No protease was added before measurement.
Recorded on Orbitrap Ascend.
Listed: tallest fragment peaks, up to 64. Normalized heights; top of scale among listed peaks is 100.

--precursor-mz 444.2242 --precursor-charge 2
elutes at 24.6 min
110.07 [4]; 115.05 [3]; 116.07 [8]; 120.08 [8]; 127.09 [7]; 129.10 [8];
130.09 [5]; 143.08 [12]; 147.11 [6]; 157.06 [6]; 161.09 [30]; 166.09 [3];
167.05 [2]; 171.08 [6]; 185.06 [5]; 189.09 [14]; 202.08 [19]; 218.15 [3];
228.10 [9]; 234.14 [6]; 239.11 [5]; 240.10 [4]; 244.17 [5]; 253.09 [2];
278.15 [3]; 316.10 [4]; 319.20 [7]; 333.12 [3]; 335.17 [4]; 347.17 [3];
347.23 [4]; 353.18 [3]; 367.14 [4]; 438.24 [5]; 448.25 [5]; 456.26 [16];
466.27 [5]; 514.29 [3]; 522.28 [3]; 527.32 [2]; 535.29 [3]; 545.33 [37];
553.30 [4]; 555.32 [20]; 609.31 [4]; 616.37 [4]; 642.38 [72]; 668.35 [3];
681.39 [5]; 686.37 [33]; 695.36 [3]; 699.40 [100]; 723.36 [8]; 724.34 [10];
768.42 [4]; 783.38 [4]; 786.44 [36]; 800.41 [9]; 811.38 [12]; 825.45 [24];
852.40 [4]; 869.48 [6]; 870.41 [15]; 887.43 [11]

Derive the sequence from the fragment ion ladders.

Precursor m/z 444.2242 at 2+ works out to 886.434 Da neutral mass.

Reading from the C-terminal end, the y series starts at water plus a proton (19.018):
y1 147.11: +128.09 = K
y2 218.15: +71.04 = A
y3 319.20: +101.05 = T
y4 456.26: +137.06 = H
y5 555.32: +99.06 = V
y6 686.37: +131.05 = M
y7 800.41: +114.04 = N
From the last y ion up to MH+: 87.03 = S

b-ion ladder, read starting at the N-terminus, from a single proton (1.007):
b2 202.08: +201.07 = a gap consistent with N + S
b3 333.12: +131.04 = M

The peptide that matches is SNMVHTAK, with a calculated mass of 886.433 Da.

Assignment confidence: near certain, 99%
Peak annotations:
  110.07 immonium H
  129.10 y1-H2O
  130.09 y1-NH3
  147.11 y1
  185.06 b2-NH3
  202.08 b2
  218.15 y2
  316.10 b3-NH3
  319.20 y3
  333.12 b3
  335.17 y6-NH3++
  438.24 y4-H2O
  456.26 y4
  555.32 y5
  668.35 y6-H2O
  686.37 y6
  783.38 y7-NH3
  800.41 y7
Probably mixed in: TSGPPTISK, charge 2, m/z 444.25; its peaks: b2 189.09, y2 234.14, y3 347.23, y5 545.33, y6 642.38, y7 699.40, y8 786.44